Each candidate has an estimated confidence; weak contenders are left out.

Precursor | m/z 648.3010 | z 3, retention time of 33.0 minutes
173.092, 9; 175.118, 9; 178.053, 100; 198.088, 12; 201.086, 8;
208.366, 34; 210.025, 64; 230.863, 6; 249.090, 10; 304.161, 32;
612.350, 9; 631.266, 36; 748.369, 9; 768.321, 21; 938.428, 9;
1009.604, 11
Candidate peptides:
1. AETM(+15.99)LGDTAVAVHPDDER - 0.90
PTMs: oxidation on M4
Molecular formula: C79H127N23O32S
Precursor mass error: +3.8 ppm
Explained intensity: 33%
Cleavages seen: 6 of 17
Protein match: Valine--tRNA ligase (valS, A0A9R0UC02)
Observed mass: 1941.881 Da
Order not fixed by the main ion series: A1-E2, T3-V10, A11-V12, P14-D16
Assignments: 175.118: y1 +R | 304.161: y2 +E | 631.266: y5 +PDD | 768.321: y6 +H | 938.428: y8 +AV | 201.086: b2 +AE | 173.092: a2

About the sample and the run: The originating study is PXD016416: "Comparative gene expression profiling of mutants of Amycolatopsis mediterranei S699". This sample is of Amycolatopsis mediterranei S699 origin. Sample conditions: material: cells. Digestion was done with trypsin. The spectra were recorded on Q Exactive.